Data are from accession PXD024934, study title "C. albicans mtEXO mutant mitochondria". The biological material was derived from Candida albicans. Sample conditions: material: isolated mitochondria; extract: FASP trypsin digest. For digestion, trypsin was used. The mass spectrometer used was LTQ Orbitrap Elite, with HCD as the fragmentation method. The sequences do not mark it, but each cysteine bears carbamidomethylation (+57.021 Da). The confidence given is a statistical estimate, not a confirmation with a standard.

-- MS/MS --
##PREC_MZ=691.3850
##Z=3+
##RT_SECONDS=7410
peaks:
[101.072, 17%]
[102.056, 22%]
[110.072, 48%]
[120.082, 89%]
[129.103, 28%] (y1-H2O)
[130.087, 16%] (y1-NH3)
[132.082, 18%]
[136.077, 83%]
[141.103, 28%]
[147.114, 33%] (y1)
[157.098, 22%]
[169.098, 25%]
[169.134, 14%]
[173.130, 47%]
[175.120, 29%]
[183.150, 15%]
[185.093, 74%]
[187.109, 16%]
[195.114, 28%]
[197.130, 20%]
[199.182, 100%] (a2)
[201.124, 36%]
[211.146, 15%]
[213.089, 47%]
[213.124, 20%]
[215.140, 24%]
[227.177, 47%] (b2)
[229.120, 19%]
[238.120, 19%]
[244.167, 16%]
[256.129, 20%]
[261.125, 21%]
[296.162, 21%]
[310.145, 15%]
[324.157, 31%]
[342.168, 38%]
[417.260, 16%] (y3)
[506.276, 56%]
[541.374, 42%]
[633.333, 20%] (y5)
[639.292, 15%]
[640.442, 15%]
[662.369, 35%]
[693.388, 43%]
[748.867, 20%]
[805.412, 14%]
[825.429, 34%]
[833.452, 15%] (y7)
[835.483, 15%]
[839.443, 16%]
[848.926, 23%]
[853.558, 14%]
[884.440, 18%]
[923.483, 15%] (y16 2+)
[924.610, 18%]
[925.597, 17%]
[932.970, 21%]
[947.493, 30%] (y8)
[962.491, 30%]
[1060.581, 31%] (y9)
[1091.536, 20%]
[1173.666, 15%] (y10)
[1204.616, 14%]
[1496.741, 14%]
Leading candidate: IILDN[Deamidated]DTLLLNTVTDNRK
Reliability: medium, 75%
Other candidates: another sequence or form [very low, 25%]
Neutral mass: 2071.133 Da